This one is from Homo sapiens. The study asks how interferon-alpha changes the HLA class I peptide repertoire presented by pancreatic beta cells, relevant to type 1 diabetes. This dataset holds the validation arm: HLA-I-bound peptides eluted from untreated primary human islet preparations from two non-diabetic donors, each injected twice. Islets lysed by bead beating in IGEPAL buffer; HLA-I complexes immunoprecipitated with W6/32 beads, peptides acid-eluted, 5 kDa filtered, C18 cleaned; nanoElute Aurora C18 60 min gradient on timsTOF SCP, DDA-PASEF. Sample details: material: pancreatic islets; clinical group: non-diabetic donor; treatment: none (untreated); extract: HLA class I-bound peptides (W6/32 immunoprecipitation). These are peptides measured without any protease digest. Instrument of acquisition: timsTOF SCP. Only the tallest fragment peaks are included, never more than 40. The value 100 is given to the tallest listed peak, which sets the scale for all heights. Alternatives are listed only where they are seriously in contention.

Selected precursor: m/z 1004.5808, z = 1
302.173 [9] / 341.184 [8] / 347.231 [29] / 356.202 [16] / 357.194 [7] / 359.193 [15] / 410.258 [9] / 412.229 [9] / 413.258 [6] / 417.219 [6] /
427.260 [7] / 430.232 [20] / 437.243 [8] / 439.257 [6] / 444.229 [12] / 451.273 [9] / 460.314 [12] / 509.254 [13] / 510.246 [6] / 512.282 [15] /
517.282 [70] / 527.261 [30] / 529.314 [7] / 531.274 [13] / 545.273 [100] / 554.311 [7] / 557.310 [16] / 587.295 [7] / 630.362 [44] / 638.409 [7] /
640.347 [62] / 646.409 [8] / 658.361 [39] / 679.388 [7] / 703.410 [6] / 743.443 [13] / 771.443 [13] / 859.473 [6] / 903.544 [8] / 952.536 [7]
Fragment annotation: 347.231 is y3 +LSK, 460.314 is y4 +I, 703.410 is y6 +GW, 903.544 is y8 +LS, 302.173 is b3 +TLS, 359.193 is b4 +G, 545.273 is b5 +W, 658.361 is b6 +I, 771.443 is b7 +L, 341.184 is b4-H2O, 527.261 is b5-H2O, 640.347 is b6-H2O, 517.282 is a5, 630.362 is a6, 743.443 is a7, 357.194 is int GWI, 413.258 is int WIL, 444.229 is int LSGW
Best candidate: TLSGWILSK
ID confidence: near certain, 99%
Monoisotopic mass: 1003.5702 Da
Mass error: +3.3 ppm
Explained intensity: 70%
Bonds covered: 6 of 8
Species: Homo sapiens
Residues the ladder does not order: L2-S3, S8-K9